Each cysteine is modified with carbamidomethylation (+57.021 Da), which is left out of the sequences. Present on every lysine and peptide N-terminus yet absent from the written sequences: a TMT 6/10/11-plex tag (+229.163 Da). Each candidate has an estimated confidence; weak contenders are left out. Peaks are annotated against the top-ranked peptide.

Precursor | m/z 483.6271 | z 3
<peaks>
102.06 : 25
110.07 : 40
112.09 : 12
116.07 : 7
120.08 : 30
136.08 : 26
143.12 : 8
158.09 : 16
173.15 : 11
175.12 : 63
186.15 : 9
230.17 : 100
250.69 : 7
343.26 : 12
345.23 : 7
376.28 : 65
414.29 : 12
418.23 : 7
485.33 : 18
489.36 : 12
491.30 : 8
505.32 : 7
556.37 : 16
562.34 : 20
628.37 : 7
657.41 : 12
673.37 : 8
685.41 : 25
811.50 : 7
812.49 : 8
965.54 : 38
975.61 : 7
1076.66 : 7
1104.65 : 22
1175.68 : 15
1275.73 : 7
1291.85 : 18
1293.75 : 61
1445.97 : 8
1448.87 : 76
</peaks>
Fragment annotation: 175.12 (y1 +R) | 345.23 (y3 +AV) | 975.61 (b4) | 1104.65 (b5 +E) | 1175.68 (b6 +A) | 158.09 (y1-NH3) | 1076.66 (a5) | 1448.87 (p) | 102.06 (imm. E) | 112.09 (imm. R-NH3) | 230.17 (tag ion)
ID: KTWTEAVR
Confidence in the match: likely
Also possible: LAAALSRQHPR [unlikely]
More than one sequence is compatible with the scan.
Precursor neutral mass: 1447.859 Da

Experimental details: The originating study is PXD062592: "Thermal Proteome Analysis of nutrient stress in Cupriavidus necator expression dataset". The sample was obtained from Cupriavidus necator H16. Recorded for this sample: strain: H16; material: cells. The protease used was trypsin. For these measurements the instrument was Q Exactive. Peaks come from MaxQuant's processed lists, in which most multiply charged fragments are given as 1+.